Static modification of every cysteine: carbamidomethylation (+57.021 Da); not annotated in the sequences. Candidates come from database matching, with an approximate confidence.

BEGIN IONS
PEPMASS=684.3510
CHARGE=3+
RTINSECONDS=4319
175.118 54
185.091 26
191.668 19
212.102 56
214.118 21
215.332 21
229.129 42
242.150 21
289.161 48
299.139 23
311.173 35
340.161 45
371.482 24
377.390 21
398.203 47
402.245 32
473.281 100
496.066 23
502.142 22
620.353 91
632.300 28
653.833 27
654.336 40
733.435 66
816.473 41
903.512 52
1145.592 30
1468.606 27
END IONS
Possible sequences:
  SPNVAYLPGGQSM[+15.9949]LFALNR | very high, 99%
Modifications: oxidation on M13
Theoretical neutral mass: 2050.0306 Da
Mass error: +0.3 ppm
Intensity explained: 72%
Cleavages seen: 11 of 18
Protein: Prohibitin-3, mitochondrial (PHB3, O04331)
Species: Arabidopsis thaliana
Measured neutral mass: 2050.031 Da
Peaks accounted for: 175.118 [y1], 289.161 [y2], 402.245 [y3], 473.281 [y4], 620.353 [y5], 733.435 [y6], 653.833 [y12^2], 185.091 [b2], 299.139 [b3], 398.203 [b4], 632.300 [b6], 816.473 [y7-CH4SO], 212.102 [internal-PN], 214.118 [internal-NV], 311.173 [internal-PNV], 340.161 [internal-PGGQ], 654.336 [y12^2 isotope]

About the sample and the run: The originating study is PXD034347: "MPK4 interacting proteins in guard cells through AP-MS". The sample material stems from Arabidopsis thaliana. Conditions of this sample: treatment: bait: anti-FLAG immunoprecipitation; extract: anti-FLAG immunoprecipitate. The digesting enzyme was trypsin. Instrument used: Q Exactive. Fragmentation used: HCD.